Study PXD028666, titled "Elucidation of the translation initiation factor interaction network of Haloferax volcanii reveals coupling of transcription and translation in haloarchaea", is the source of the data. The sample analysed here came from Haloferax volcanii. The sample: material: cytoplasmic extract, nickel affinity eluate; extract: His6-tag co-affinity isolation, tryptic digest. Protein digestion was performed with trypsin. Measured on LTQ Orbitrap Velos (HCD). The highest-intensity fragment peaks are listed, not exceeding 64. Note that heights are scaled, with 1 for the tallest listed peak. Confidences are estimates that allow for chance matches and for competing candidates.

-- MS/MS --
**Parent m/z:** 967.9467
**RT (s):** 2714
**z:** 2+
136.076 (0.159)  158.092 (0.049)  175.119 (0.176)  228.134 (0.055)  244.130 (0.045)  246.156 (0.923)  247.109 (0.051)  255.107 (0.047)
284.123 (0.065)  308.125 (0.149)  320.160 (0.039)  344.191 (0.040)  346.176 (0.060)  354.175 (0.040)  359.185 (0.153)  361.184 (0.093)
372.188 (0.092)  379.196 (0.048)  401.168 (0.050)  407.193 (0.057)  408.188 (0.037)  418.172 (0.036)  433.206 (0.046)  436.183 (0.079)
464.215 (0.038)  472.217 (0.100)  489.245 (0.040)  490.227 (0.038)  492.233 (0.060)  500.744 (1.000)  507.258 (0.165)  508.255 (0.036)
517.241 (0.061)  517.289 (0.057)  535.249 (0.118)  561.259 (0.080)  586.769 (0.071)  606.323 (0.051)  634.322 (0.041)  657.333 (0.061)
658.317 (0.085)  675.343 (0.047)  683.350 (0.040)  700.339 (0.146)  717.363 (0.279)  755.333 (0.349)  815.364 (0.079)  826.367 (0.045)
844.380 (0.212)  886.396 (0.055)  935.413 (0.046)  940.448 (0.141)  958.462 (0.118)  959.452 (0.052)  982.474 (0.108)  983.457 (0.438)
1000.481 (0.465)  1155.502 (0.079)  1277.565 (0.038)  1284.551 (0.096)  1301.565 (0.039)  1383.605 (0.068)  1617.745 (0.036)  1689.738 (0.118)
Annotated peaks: 175.119 = y1 +R, 246.156 = y2 +A, 361.184 = y3 +D, 517.289 = y4 +R, 717.363 = y6 +AE, 1000.481 = y9 +PAD, 500.744 = y9(2+), 586.769 = y11(2+) +GD, 1301.565 = y12 +E, 228.134 = b3 +AGV, 372.188 = b5 +SG, 535.249 = b6 +Y, 634.322 = b7 +V, 935.413 = b10 +EGD, 1689.738 = b17, 158.092 = y1-17, 700.339 = y6-17, 815.364 = y7-17, 886.396 = y8-17, 982.474 = y9-18, 983.457 = y9-17, 492.233 = y9-17(2+), 1155.502 = y11-17, 1284.551 = y12-17, 1383.605 = y13-17, 354.175 = b5-18, 517.241 = b6-18, 344.191 = a5, 507.258 = a6, 606.323 = a7, 244.130 = internal-GVS, 284.123 = internal-DPA, 308.125 = internal-SGY, 320.160 = internal-GYV, 401.168 = internal-VEGD, 407.193 = internal-VSGY, 472.217 = internal-DAER, 136.076 = imm(Y)
Top candidate: AGVSGYVEGDPADAERDAR - confident, 99%
Modifications: none; Calculated mass: 1933.8766 Da; Intensity explained: 74%; Bonds covered: 11 of 18; Specificity: one end was not made by the enzyme; Stretches of unproven order: A1-V3, S4-G5, G9-D10, P11-D13, A14-E15